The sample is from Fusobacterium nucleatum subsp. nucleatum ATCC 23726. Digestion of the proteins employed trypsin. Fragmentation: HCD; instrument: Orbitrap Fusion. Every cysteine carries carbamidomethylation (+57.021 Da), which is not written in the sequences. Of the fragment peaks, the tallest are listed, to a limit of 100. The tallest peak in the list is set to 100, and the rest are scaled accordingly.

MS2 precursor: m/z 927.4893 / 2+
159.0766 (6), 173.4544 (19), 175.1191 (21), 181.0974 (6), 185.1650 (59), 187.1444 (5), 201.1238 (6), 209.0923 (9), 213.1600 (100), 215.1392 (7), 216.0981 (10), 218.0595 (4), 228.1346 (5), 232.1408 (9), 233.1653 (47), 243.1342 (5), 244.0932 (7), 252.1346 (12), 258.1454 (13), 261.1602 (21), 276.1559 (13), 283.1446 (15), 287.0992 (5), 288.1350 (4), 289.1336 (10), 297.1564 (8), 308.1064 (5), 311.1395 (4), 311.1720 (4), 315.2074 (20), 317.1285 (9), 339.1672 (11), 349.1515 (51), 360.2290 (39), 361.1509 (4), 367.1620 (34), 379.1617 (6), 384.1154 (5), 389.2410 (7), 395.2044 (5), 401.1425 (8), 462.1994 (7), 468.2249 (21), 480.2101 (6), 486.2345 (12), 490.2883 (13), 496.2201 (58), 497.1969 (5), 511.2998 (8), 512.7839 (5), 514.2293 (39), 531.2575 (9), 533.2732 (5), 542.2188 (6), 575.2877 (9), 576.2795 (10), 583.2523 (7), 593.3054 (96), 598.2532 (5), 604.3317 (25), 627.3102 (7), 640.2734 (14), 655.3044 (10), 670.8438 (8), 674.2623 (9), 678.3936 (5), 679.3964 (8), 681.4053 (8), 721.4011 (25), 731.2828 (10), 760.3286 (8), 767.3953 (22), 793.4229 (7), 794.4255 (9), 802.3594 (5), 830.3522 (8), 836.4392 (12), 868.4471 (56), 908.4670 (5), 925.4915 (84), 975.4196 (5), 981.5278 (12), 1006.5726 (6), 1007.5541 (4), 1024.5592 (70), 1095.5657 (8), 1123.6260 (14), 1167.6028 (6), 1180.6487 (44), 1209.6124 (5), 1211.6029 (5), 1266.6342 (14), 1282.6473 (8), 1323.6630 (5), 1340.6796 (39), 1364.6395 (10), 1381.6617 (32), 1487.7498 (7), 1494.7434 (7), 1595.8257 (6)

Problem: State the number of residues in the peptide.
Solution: The peptide has 16 residues.

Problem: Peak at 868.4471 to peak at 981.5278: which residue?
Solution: The match is leucine or isoleucine (L/I): gap 113.0807, residue mass 113.0841.

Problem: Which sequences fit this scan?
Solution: VLFIN[+0.9840]GNNITYNTIEK
Match confidence: 99%

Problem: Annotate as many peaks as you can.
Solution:
mz,ion
276.16,y2
389.24,y3
490.29,y4
604.33,y5
767.40,y6
868.45,y7
981.53,y8
1095.57,y9
1209.61,y10
1266.63,y11
1381.66,y12
1494.74,y13
213.16,b2
360.23,b3
258.15,y2-H2O
1364.64,y12-NH3
185.17,a2
287.10,int. N[+0.9840]GN
361.15,int. TYN-H2O
379.16,int. TYN
401.14,int. N[+0.9840]GNN
480.21,int. TYNT

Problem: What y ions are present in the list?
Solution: y2, y3, y4, y5, y6, y7, y8, y9, y10, y11, y12 and y13.